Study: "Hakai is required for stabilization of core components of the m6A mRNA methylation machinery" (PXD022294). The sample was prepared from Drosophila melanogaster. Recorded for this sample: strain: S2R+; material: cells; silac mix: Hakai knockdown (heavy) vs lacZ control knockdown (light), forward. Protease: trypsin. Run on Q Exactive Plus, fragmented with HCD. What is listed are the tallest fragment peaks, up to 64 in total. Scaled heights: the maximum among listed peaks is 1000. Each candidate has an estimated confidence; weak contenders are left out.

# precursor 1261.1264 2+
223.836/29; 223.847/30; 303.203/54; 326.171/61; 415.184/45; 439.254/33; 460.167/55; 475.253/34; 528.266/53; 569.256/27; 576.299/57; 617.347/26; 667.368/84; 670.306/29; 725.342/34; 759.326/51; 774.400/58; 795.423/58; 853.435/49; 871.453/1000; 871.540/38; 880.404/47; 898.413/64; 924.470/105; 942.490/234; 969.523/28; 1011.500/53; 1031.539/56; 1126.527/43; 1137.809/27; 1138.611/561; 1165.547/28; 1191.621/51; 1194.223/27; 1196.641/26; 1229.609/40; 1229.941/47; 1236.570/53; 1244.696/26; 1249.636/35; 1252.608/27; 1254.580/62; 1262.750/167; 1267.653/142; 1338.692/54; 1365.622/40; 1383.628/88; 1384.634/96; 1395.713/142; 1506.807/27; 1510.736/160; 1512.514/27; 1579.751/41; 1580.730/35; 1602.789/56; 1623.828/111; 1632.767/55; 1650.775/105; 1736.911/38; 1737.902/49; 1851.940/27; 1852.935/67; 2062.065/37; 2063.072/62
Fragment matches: 303.203 = y3 +GVK, 475.253 = y5 +GD, 576.299 = y6 +T, 774.400 = y8 +PT, 871.453 = y9 +P, 942.490 = y10 +A, 1138.611 = y12 +PV, 1267.653 = y13 +E, 1338.692 = y14 +A, 1395.713 = y15 +G, 1510.736 = y16 +D, 1623.828 = y17 +L, 1736.911 = y18 +L, 1851.940 = y19 +D, 2062.065 = y21 +PI, 1031.539 = y21++, 460.167 = b5, 670.306 = b7 +PI, 898.413 = b9 +DL, 1011.500 = b10 +L, 1126.527 = b11 +D, 1254.580 = b13 +GA, 1383.628 = b14 +E, 1579.751 = b16 +PV, 1650.775 = b17 +A, 853.435 = y9-H2O, 1249.636 = y13-H2O, 880.404 = b9-H2O, 1165.547 = b12-H2O, 1236.570 = b13-H2O, 1365.622 = b14-H2O, 1632.767 = b17-H2O, 1252.608 = precursor-NH3++, 326.171 = PID internal, 439.254 = PIDL internal, 569.256 = PPTTGD internal, 667.368 = PIDLLD internal, 1384.634 = b14 iso1, 1737.902 = y18 iso1, 2063.072 = y21 iso1
Putative peptide: GEDSAPIDLLDGAEPVAPPTTGDGVK - firm
PTMs: none
Calculated mass: 2520.2231 Da
Share of listed intensity explained: 78%
Bonds covered: 15 of 25
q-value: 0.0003
Organism: Drosophila melanogaster